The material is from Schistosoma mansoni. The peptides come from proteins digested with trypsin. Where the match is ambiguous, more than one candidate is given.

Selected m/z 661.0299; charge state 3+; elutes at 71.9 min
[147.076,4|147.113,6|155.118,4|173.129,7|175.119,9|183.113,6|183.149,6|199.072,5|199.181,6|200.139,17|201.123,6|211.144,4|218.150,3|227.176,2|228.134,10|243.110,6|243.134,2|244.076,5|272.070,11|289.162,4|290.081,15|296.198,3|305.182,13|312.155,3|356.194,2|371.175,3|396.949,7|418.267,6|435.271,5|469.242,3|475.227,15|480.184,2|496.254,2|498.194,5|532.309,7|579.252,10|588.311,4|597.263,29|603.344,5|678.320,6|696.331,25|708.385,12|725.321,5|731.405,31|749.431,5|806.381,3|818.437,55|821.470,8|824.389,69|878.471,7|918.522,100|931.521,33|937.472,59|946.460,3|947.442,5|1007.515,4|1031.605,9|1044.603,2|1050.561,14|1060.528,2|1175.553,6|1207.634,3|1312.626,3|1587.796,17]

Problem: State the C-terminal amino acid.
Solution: K = lysine.

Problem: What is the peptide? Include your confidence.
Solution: SGHDTVVQLLLSAGANISAK (high)

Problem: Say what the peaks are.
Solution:
| m/z | ion |
|---|---|
| 147.113 | y1 |
| 199.181 | int(LL-CO) |
| 200.139 | y2-H2O |
| 201.123 | y2-NH3 |
| 218.150 | y2 |
| 227.176 | int(LL) |
| 228.134 | int(VQ) |
| 243.110 | int(GAN) |
| 305.182 | y3 |
| 356.194 | int(GANI) |
| 418.267 | y4 |
| 469.242 | b9^2 |
| 480.184 | b5-H2O |
| 498.194 | b5 |
| 532.309 | y5 |
| 579.252 | b6-H2O |
| 597.263 | b6 |
| 603.344 | y6 |
| 678.320 | b7-H2O |
| 696.331 | b7 |
| 731.405 | y8 |
| 806.381 | b8-H2O |
| 818.437 | y9 |
| 824.389 | b8 |
| 931.521 | y10 |
| 937.472 | b9 |
| 1044.603 | y11 |
| 1050.561 | b10 |
Probably co-isolated: ISLEEYLNALR (2+, m/z 660.86): y1 175.119, y6 749.431, y7 878.471, y8 1007.515, y10 1207.634